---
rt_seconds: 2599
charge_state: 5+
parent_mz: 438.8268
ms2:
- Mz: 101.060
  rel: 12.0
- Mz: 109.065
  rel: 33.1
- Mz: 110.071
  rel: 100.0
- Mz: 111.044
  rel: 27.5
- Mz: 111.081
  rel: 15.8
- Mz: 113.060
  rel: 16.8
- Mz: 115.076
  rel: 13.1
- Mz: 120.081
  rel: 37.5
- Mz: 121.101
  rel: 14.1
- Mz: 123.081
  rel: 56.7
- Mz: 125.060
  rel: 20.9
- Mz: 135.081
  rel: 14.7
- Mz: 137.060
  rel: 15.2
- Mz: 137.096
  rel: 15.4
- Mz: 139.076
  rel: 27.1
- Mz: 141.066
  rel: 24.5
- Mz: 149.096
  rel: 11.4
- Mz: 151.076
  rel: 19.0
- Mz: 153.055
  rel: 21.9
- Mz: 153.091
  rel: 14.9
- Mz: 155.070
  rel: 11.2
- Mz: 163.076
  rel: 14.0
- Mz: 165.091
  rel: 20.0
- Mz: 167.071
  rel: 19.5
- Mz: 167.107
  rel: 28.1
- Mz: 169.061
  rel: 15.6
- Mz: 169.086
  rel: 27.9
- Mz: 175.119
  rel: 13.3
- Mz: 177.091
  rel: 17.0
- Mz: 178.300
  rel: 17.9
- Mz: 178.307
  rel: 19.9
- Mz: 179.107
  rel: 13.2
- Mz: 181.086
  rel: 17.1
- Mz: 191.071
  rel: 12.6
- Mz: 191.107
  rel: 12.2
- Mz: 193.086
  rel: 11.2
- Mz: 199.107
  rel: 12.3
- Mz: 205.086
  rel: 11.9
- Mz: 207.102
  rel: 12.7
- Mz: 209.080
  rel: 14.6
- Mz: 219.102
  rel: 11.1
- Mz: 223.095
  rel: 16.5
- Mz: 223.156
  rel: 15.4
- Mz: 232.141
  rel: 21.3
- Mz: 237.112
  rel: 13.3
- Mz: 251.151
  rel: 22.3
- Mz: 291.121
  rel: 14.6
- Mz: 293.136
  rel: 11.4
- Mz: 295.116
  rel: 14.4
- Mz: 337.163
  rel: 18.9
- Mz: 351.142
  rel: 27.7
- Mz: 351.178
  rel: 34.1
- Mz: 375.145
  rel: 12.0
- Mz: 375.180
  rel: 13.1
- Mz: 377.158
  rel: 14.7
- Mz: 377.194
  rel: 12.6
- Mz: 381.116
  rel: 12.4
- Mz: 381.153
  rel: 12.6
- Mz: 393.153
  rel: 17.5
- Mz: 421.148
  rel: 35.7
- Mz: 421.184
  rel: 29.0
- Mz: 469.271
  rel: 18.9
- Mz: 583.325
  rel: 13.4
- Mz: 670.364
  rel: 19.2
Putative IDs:
1) ANPETDFLHLDIHGRLEGR, 60%
Neutral mass: 2189.098 Da
Explained peaks:
110.071: immonium H
120.081: immonium F
169.061: b(2)-NH3+
175.119: y(1)+
232.141: y(2)+
469.271: y(8)++
583.325: y(10)++
670.364: y(6)-NH3+

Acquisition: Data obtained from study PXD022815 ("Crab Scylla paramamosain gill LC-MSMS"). Species of origin: Scylla paramamosain. Proteins were proteolysed with trypsin. Run on Orbitrap Fusion Lumos, fragmented with HCD.